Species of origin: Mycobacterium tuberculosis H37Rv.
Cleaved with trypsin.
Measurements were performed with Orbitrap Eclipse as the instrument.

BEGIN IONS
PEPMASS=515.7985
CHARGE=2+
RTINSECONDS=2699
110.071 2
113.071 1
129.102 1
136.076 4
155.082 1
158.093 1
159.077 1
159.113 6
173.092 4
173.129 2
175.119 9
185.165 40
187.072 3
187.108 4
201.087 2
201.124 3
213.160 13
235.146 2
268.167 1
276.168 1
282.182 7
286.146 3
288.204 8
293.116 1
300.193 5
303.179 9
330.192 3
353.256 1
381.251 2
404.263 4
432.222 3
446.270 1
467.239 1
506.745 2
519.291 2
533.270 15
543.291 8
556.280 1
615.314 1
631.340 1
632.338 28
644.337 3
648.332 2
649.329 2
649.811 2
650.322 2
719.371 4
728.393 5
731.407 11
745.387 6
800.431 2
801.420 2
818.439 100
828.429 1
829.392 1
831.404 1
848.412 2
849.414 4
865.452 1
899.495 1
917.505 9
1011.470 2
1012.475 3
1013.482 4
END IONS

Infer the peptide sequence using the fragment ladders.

From precursor m/z 515.7985 and charge 2+, the neutral mass comes to 1029.582 Da.

In the y series, reading runs from the C-terminus and begins at water plus a proton (19.018):
y1 175.119: +156.101 = R
y2 303.179: +128.060 = Q
y3 432.222: +129.043 = E
y4 533.270: +101.048 = T
y5 632.338: +99.068 = V
y6 731.407: +99.069 = V
y7 818.439: +87.032 = S
y8 917.505: +99.066 = V
Remaining mass between the last y ion and MH+: 113.08 = L/I

From the N-terminus, the b series, with one proton (1.007) as its origin:
b2 213.160: +212.153 = a gap consistent with L/I + V
b3 300.193: +87.033 = S

The matching peptide is IVSVVTEQR; 1029.582 Da is its calculated mass. The masses do not tell L from I, so that choice is not read from the ladders.

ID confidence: 0.99
Peak labels:
175.12	y1
303.18	y2
432.22	y3
533.27	y4
632.34	y5
731.41	y6
818.44	y7
917.51	y8
213.16	b2
300.19	b3
158.09	y1-NH3
615.31	y5-NH3
800.43	y7-H2O
801.42	y7-NH3
899.50	y8-H2O
282.18	b3-H2O
381.25	b4-H2O
185.17	a2
159.11	internal VS-CO
173.13	internal VT-CO
187.11	internal VS
201.12	internal VT
Likely also present: GGMGEVYEAEDTRK (3+, m/z 514.57): y3 404.26, y4 519.29, y5 648.33, y6 719.37, y7 848.41, y8 1011.47